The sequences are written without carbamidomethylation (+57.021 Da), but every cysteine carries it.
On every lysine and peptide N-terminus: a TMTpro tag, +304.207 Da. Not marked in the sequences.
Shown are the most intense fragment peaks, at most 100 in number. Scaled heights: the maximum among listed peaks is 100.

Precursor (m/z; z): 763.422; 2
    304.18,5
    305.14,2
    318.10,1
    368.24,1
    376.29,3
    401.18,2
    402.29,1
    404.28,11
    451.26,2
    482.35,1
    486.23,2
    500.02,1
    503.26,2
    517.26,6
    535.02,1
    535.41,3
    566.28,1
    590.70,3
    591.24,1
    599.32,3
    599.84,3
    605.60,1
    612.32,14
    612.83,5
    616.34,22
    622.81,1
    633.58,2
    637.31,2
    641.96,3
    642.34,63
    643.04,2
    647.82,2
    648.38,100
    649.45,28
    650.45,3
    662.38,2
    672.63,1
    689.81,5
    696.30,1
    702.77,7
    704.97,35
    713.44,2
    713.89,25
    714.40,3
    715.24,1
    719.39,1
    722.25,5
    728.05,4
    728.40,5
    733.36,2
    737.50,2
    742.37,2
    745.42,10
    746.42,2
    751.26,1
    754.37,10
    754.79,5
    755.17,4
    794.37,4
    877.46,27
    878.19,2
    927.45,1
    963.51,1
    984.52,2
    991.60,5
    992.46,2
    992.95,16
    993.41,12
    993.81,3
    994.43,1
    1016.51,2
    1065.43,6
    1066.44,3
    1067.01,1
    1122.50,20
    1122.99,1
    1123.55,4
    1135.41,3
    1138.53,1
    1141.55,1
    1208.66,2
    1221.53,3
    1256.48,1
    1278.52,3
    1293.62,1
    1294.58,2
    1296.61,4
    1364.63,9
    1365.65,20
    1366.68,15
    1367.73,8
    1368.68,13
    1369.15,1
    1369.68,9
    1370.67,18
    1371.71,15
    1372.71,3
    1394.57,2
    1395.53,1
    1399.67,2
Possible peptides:
1. VMNLDRFDLV | very strong
PTMs: only the fixed ones | Explained intensity: 34% | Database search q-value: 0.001 | Protein match: Catalase-peroxidase (katG, A0ABY3WQJ1) | Observed mass: 1524.829 Da | Order not fixed by the main ion series: N3-D8
Assigned peaks: 376.29: a1 | 404.28: b1 | 517.26: b2-H2O | 535.41: b2 | 648.38: b8(2+) | 704.97: b9(2+) | 745.42: b4-NH3 | 754.37: prec-H2O(2+) | 877.46: y7 or b5 | 991.60: y8 | 992.46: y8 iso1 | 1016.51: b6-NH3 | 1122.50: y9

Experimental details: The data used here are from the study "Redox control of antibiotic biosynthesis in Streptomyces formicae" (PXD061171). The sample comes from Streptomyces formicae. Recorded for this sample: material: whole-cell biomass; medium: SFM agar; time: 5 days growth. Digestion of the proteins employed trypsin. The fragmentation method was CID, and the measurements were made on Orbitrap Eclipse. Fragment masses are of low resolution, good to about 0.5 m/z.